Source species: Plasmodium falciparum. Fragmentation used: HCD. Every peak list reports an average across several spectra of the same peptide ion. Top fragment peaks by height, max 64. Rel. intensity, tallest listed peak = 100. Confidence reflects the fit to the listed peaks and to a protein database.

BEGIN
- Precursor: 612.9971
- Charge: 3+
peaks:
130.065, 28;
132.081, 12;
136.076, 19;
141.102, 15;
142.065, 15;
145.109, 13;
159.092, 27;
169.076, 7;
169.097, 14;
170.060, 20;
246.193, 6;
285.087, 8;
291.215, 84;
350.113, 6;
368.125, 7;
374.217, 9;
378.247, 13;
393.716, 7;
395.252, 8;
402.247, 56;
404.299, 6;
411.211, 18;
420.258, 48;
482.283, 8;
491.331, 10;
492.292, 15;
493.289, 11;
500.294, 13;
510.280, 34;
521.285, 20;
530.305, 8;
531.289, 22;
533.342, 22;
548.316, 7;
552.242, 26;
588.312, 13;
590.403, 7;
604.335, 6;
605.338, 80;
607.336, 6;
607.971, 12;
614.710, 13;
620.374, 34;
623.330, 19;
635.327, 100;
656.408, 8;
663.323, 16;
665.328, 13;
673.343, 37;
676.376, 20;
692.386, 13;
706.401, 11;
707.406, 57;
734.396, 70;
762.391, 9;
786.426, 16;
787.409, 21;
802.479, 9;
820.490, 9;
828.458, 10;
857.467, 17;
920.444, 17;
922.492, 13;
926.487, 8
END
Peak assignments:
- 136.076: imm Y
- 145.109: cleaved tag
- 291.215: y1
- 393.716: b5^2
- 402.247: y2-18
- 411.211: b2
- 420.258: y2
- 482.283: a3
- 510.280: b3
- 533.342: y3
- 620.374: y4
- 673.343: b4
- 707.406: y5
- 786.426: b5
- 802.479: y6-18
- 820.490: y6
- 857.467: b6
Possible identities: {"[iTRAQ4plex]-EHVYLAC[Carbamidomethyl]ISSLEK[iTRAQ4plex]": 0.99}
Modified residues: an iTRAQ 4-plex tag on the N-terminus, carbamidomethylation on C7 and an iTRAQ 4-plex tag on K13; Explained intensity: 37%; Bond coverage: 11 of 12; Order not shown by the fragments: E1-H2